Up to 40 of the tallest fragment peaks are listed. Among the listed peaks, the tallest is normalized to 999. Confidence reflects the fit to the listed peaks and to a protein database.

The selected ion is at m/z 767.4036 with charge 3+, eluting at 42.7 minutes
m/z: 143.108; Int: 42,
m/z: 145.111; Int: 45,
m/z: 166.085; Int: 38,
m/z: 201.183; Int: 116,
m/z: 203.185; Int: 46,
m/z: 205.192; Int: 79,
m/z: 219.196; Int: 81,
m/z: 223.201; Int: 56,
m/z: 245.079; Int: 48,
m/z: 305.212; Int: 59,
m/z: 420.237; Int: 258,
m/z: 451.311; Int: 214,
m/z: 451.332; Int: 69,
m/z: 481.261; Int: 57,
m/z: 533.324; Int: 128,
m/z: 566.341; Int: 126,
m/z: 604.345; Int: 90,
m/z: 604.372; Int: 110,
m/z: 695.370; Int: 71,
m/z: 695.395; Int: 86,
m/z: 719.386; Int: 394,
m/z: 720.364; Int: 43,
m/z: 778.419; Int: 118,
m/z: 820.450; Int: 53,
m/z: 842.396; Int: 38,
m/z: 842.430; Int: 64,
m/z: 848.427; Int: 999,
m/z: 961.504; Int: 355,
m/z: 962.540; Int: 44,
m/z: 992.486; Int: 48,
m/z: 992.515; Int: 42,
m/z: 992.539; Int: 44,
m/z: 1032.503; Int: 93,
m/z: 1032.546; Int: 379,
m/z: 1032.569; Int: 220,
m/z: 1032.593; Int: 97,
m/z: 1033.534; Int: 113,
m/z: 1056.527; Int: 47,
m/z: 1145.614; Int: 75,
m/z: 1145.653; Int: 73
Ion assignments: 305.212 -> whole tag, 420.237 -> b1, 451.311 -> y1, 533.324 -> b2, 566.341 -> y2, 604.372 -> b3, 695.395 -> y3, 719.386 -> b4, 778.419 -> y4-CH4SO, 842.430 -> y4, 848.427 -> b5, 961.504 -> b6, 992.515 -> y6-CH4SO, 1032.546 -> b7, 1056.527 -> y6, 1145.653 -> b8
Assignment: [iTRAQ8plex]-DLADELALVDVM[Oxidation]EDK[iTRAQ8plex]
Certainty: 0.99
Mods: an iTRAQ 8-plex tag on the N-terminus, oxidation on M12 and an iTRAQ 8-plex tag on K15
Molecular formula: C85[13C]14H166N22[15N]2O35S
Precursor mass error: -8.2 ppm
Share of listed intensity explained: 67%
Backbone bonds with an ion: 13 of 14
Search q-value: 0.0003
From protein: L-lactate dehydrogenase (LDHA, A0ABI7YCM0)
Taxon: Felis catus
Precursor neutral mass: 2299.189 Da

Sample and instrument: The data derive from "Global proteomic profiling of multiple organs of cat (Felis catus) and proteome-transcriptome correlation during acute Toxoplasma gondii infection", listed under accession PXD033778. This one is from Felis catus. Digestion was done with trypsin. The peptides were measured on TripleTOF 5600.